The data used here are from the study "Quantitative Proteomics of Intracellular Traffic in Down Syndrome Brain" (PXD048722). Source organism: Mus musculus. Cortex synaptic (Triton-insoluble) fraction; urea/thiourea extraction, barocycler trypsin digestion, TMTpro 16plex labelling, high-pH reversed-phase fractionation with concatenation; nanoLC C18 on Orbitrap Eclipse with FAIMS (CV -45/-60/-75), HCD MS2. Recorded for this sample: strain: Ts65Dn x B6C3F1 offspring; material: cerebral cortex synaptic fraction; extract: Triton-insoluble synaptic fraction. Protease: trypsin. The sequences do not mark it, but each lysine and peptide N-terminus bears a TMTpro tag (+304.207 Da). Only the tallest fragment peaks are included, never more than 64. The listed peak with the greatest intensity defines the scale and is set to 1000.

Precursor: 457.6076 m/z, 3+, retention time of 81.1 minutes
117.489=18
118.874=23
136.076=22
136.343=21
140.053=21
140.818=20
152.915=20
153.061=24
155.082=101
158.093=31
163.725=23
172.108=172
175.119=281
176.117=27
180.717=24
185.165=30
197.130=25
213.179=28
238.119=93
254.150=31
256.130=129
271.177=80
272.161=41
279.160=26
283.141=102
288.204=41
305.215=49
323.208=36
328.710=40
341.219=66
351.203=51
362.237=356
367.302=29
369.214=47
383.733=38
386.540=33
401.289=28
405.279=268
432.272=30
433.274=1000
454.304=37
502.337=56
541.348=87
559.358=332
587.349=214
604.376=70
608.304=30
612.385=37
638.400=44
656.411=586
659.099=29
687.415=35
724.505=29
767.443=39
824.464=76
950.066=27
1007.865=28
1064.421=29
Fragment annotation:
155.082 PG internal
158.093 y1-NH3
175.119 y1
238.119 PGT-H2O internal
254.150 GTI-H2O internal
256.130 PGT internal
271.177 y2-NH3
272.161 GTI internal
283.141 PGQ internal
288.204 y2
305.215 intact tag
328.710 y6²⁺
362.237 b1
369.214 PGTI internal
383.733 y7-H2O²⁺
401.289 y3
405.279 a2
433.274 b2
502.337 y4
541.348 y5-H2O
559.358 y5
587.349 b4
638.400 y6-H2O
656.411 y6
767.443 y7-NH3
824.464 y8-NH3
Peptide call: GAPGQPGTILR
Probability: 0.99
Alternative assignments: none in contention
Modifications: only the fixed ones
Formula: C54[13C]7H104N16[15N]2O17
Calculated mass: 1369.8002 Da
Precursor mass error: +0.5 ppm
Backbone bonds with an ion: 9 of 10
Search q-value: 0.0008
From protein: Host cell factor 1 (Hcfc1, Q61191)
Location: 837-847
Organism: Mus musculus
Measured neutral mass: 1369.801 Da
Order taken from the database: P3-G4